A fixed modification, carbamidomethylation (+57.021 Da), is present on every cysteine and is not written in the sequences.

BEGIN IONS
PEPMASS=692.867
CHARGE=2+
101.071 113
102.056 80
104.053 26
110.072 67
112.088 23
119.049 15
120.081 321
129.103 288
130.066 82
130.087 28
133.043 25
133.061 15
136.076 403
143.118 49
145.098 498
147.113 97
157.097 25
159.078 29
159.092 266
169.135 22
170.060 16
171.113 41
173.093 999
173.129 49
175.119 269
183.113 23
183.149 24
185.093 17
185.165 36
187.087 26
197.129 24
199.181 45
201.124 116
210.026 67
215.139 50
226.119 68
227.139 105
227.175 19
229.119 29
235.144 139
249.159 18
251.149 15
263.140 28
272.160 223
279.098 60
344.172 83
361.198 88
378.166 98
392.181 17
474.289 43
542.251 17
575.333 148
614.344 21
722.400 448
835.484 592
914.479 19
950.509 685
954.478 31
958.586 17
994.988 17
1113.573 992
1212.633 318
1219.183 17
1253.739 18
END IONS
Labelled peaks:
175.119 → y1 +R
361.198 → y2 +W
575.333 → y4 +TL
722.400 → y5 +F
835.484 → y6 +L
950.509 → y7 +D
1113.573 → y8 +Y
1212.633 → y9 +V
173.093 → b2 +TA
272.160 → b3 +V
344.172 → y2-NH3
145.098 → a2
143.118 → int. AV-CO
171.113 → int. AV
197.129 → int. TL-H2O
201.124 → int. DL-CO
215.139 → int. TL
229.119 → int. DL
235.144 → int. VY-CO
263.140 → int. VY
279.098 → int. YD
378.166 → int. VYD
392.181 → int. YDL
112.088 → imm(R-NH3)
120.081 → imm(F)
136.076 → imm(Y)
159.092 → imm(W)
Call: TAVYDLFTLWR, 0.99
Molecular formula: C67H97N15O17 | Calculated mass: 1383.7187 Da | Share of listed intensity explained: 81% | Bond coverage: 8 of 10 | Measured neutral mass: 1383.719 Da | Order not fixed by the main ion series: T1-A2, T8-L9

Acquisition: Material from Trypanosoma brucei was analysed. Sample details: material: cells; time: bloodstream form. The enzyme used for digestion was trypsin. Recorded on Q Exactive. Note that fragments of known charge are reported as if singly charged.